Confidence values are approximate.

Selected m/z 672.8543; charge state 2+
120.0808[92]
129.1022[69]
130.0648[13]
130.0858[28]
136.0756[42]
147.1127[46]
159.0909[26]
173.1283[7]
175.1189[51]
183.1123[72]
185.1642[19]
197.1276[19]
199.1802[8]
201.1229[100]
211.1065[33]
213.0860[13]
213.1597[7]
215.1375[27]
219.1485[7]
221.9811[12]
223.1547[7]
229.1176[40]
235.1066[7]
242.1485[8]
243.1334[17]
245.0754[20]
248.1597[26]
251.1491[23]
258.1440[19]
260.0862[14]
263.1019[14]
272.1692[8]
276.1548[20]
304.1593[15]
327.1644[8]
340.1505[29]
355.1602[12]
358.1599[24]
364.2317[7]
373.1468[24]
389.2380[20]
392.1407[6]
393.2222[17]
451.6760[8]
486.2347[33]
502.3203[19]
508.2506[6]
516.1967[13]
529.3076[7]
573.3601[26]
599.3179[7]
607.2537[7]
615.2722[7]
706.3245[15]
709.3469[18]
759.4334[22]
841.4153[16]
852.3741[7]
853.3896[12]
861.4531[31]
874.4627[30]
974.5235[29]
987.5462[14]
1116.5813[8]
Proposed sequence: EVEIDWALIEK [confident, 99%]
Modified residues: none
Chemical formula: C62H97N13O20
Calculated monoisotopic mass: 1343.6973 Da
Observed mass: 1343.694 Da
Peak assignments: y1-H2O at 129.1022 | y1-NH3 at 130.0858 | y1 at 147.1127 | immonium W at 159.0909 | a2 at 201.1229 | b2-H2O at 211.1065 | b2 at 229.1176 | y2-H2O at 258.1440 | y2 at 276.1548 | b3-H2O at 340.1505 | b3 at 358.1599 | internal-DWA at 373.1468 | y3 at 389.2380 | internal-IDWA at 486.2347 | y4 at 502.3203 | y5 at 573.3601 | y6 at 759.4334 | y7 at 874.4627 | y8 at 987.5462 | y9 at 1116.5813

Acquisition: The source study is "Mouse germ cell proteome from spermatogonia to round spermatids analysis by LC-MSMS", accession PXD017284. Organism of origin: Mus musculus. Sample conditions: material: male germ cells; time: round spermatids; fraction: fraction 1. Proteolysis: trypsin. Setup: Q Exactive HF, HCD.